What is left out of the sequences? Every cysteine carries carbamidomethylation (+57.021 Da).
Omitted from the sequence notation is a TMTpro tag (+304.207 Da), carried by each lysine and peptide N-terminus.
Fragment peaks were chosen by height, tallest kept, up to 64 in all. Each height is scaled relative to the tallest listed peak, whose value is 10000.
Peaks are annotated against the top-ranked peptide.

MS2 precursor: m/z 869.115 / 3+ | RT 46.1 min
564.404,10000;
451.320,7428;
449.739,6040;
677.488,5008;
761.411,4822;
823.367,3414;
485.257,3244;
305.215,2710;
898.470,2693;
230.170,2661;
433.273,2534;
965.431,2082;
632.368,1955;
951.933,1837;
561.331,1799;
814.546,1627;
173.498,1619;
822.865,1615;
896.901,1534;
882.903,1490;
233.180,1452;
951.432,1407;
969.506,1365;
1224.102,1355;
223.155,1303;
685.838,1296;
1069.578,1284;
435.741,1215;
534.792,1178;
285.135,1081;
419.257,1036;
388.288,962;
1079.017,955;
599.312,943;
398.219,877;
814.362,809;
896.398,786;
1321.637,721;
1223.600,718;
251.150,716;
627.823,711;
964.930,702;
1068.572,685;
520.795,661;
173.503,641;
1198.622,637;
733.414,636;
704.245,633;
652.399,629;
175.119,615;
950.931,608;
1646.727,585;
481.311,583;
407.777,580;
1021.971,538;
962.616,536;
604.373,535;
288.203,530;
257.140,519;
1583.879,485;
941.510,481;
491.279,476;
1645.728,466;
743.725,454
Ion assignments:
ion	m/z
y1 +K	451.320
y2 +L	564.404
y3 +I	677.488
y4 +H	814.546
y4++	407.777
y5++ +F	481.311
b1 +Q	433.273
b2 +Q	561.331
b3 +A	632.368
b4 +E	761.411
b5 +H	898.470
b5++	449.739
b6 +A	969.506
b6++	485.257
b7 +V	1068.572
b7++	534.792
b8++ +E	599.312
b9++ +G	627.823
b12++ +DCD	822.865
b13++ +F	896.398
b14++ +H	964.930
a3	604.373
a4	733.414
a6	941.510
internal HI-CO	223.155
internal HI	251.150
internal FH-CO	257.140
internal FH	285.135
internal FHI	398.219
intact tag	305.215
b13++ iso1	896.901
Shortlist:
1. QQAEHAVEGDCDFHILK (prob. 0.99)
Modifications: only the fixed ones
Formula: C101[13C]14H179N27[15N]4O35S
Matched intensity: 66%
Bonds covered: 14 of 16
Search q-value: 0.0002
Residues the ladder does not order: D10-D12

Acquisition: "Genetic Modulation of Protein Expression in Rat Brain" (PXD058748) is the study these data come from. In terms of species, the sample is from Rattus norvegicus. Sample details: material: whole brain. Digestion enzyme: trypsin. Precursors were fragmented using HCD; instrument: Orbitrap Fusion.